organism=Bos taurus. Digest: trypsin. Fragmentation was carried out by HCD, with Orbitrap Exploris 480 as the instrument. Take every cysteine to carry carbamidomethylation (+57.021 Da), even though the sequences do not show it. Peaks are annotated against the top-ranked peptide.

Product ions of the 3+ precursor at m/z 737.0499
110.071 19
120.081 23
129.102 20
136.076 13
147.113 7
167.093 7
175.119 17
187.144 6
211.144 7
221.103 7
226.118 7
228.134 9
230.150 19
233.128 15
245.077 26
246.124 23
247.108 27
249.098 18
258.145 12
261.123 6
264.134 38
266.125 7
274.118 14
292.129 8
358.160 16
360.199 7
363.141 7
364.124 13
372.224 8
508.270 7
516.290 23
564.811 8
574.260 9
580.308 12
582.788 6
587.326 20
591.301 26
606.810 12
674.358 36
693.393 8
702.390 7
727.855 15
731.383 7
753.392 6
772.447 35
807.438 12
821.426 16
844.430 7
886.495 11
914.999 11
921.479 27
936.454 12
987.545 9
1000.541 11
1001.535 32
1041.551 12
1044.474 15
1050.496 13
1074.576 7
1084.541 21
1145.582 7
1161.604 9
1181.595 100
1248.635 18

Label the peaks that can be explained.
| m/z | ion |
|---|---|
| 147.113 | y1 |
| 372.224 | y3 |
| 772.447 | y6 |
| 886.495 | y7 |
| 987.545 | y8 |
| 1074.576 | y9 |
| 1161.604 | y10 |
| 1248.635 | y11 |
| 674.358 | y12(2+) |
| 753.392 | y14(2+) |
| 914.999 | y17(2+) |
| 266.125 | b2 |
| 129.102 | y1-H2O |
| 258.145 | y2-NH3 |
| 249.098 | b2-NH3 |
| 363.141 | b3-H2O |
| 364.124 | b3-NH3 |
| 574.260 | b5-NH3 |
| 844.430 | b8-H2O |
| 731.383 | parent-NH3(3+) |
| 110.071 | H immonium |
| 120.081 | F immonium |

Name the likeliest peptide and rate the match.
* QHDPLLTGVSSSTNPFRPQK - 99%

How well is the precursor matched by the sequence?
The m/z calculates to 737.0502, so the error is -0.4 ppm.

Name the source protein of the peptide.
Guanine nucleotide-binding protein G(I)/G(S)/G(O) subunit gamma-5 (GNG5, P63217), residues 44 to 63; number of other genes with the same peptide: 1.